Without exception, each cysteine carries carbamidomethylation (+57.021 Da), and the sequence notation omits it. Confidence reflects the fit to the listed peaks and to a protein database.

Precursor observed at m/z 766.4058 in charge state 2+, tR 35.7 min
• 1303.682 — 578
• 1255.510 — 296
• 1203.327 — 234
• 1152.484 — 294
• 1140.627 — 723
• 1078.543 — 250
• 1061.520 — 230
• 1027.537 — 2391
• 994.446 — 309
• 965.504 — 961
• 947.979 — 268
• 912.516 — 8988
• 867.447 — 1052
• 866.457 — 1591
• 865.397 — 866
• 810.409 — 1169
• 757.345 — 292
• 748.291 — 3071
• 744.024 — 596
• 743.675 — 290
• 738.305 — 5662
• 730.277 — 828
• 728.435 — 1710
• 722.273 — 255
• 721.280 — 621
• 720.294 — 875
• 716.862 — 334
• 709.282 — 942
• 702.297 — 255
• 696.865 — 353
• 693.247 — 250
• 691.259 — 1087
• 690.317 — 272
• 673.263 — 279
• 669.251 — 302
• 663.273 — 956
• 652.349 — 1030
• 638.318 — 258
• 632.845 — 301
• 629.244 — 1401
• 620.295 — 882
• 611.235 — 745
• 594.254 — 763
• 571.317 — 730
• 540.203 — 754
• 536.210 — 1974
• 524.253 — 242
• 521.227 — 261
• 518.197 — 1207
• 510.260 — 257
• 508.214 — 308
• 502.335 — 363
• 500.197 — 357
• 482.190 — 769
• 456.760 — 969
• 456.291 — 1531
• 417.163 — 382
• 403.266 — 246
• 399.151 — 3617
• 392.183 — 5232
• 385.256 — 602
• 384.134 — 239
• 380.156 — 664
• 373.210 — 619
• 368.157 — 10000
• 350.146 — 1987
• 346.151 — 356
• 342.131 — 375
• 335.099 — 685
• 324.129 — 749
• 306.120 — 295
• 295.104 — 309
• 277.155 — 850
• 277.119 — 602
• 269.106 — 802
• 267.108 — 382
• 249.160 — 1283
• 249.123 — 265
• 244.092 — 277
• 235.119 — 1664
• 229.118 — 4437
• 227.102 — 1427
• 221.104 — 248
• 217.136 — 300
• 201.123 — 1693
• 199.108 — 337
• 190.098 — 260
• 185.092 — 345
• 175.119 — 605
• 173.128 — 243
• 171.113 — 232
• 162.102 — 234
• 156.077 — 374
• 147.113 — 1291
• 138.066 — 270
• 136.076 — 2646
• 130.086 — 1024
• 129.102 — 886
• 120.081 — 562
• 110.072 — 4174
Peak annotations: 147.113 y1; 403.266 y3; 502.335 y4; 728.435 y6; 912.516 y8; 456.760 y8++; 1027.537 y9; 1140.627 y10; 1303.682 y11; 652.349 y11++; 716.862 y12++; 229.118 b2; 392.183 b3; 620.295 b5; 129.102 y1-H2O; 130.086 y1-NH3; 385.256 y3-H2O; 201.123 a2; 510.260 internal PSPEV; 521.227 internal EYLD; 638.318 internal PSPEVQ; 136.076 imm Y
Interpretation: VEYLDPSPEVQKK - 0.99
Mods: none | Chemical formula: C69H110N16O23 | Calculated mass: 1530.7930 Da | Precursor error: +2.7 ppm | Observed mass: 1530.797 Da | Stretches of unproven order: P6-S7, P8-E9, Q11-K12

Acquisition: The biological material was derived from Homo sapiens. The peptide ions were fragmented by HCD.